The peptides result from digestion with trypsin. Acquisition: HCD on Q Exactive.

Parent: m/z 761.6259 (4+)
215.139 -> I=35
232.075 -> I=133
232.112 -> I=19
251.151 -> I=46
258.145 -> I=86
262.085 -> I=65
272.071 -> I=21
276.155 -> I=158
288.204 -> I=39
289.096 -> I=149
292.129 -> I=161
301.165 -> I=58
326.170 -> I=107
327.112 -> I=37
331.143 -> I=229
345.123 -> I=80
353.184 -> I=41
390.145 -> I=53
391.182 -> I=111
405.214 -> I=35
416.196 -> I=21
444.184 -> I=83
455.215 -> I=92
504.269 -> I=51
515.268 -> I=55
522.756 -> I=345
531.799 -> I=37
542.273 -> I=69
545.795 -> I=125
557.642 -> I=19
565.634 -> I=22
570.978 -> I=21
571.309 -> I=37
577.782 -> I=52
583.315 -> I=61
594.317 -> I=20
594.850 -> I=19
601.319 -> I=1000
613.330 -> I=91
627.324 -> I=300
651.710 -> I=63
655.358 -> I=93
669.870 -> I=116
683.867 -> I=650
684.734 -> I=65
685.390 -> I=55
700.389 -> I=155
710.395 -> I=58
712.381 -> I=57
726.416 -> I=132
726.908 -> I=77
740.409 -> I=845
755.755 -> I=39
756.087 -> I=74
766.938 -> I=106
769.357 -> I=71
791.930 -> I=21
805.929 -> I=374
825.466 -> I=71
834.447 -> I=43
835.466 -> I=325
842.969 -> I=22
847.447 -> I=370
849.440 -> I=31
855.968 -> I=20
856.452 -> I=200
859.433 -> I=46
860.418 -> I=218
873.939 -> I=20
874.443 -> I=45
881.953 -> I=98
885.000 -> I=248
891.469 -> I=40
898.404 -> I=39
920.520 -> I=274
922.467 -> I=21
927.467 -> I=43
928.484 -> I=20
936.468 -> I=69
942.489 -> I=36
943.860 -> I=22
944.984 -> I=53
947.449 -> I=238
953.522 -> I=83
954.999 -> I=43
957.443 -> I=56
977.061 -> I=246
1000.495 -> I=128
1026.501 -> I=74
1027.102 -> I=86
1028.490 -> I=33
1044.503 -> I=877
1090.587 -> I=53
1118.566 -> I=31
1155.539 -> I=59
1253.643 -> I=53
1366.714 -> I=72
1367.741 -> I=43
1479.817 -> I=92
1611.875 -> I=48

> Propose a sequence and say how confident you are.
YQIHLGLQHYLIMTC[Carbamidomethyl]QPSC[Carbamidomethyl]VPLDEK
Reliability: 0.99
Other candidates: none close

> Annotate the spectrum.
ion	m/z
y5	601.319
y9	1044.503
b12^2	740.409
b11^2	683.867
b13^2	805.929
b14-H2O^2	847.447
y9^2	522.756
b10^2	627.324
y8	947.449
y7	860.418
b14^2	856.452
b2	292.129
y2	276.155
y6	700.389
int. C[Carbamidomethyl]Q	289.096
b16^2	1000.495
b9^2	545.795
y3	391.182
int. PLD	326.170
b5	655.358
b12	1479.817
int. PLDE	455.215
y2-H2O	258.145
b8	953.522
int. PSC[Carbamidomethyl]	345.123
y9-H2O	1026.501
b11	1366.714
b7	825.466
b4	542.273
b15^2	936.468
int. TC[Carbamidomethyl]	262.085
y5-H2O	583.315
y10-NH3	1155.539
y5^2	301.165
b6	712.381
b9	1090.587
int. TC[Carbamidomethyl]Q	390.145
b10	1253.643
y10-H2O^2	577.782
y4	504.269
int. IH	251.151
b15-H2O^2	927.467
int. PSC[Carbamidomethyl]-H2O	327.112
b14^3	571.309
b3	405.214

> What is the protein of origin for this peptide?
Arylsulfatase B (Arsb, P50429), residues 104 to 128.

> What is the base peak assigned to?
The peak at m/z 601.319 is assigned to y5, which represents the last 5 residues (PLDEK), charge 1+.